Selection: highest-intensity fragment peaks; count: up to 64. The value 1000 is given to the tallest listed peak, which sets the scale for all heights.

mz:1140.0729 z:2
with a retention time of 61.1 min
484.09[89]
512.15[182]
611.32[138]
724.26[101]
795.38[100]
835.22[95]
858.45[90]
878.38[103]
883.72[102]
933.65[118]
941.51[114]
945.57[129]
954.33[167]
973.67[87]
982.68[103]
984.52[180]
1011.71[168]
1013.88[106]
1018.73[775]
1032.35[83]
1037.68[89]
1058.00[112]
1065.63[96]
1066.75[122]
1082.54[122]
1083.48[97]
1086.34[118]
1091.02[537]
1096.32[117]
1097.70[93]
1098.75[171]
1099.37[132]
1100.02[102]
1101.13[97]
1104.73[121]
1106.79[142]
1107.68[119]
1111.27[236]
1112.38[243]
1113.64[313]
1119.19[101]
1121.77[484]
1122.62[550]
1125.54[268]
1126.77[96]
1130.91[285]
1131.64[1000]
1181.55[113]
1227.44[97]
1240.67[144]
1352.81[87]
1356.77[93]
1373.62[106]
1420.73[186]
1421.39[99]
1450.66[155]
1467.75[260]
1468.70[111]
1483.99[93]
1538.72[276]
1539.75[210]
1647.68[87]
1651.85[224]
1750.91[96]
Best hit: QDEGVVIANLDADKYTSLAEK
How sure: confident
Explained intensity: 26%
Cleavages seen: 7 of 20
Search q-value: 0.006
Residues the ladder does not order: Q1-D2, E3-V5, N9-L10, A12-K21
Fragment ions: {"1125.54": "y(10)", "1240.67": "y(11)", "1467.75": "y(13)", "1538.72": "y(14)", "1651.85": "y(15)", "1750.91": "y(16)", "1018.73": "y(19)^2+", "512.15": "b(5)-NH3", "611.32": "b(6)-NH3", "724.26": "b(7)-NH3", "795.38": "b(8)-NH3", "1450.66": "b(14)-H2O or y(13)-NH3", "1539.75": "y(14) isotope"}

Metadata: Proteolytic enzyme: trypsin. The data were collected using CID fragmentation. Fragment tolerance: 0.5 m/z.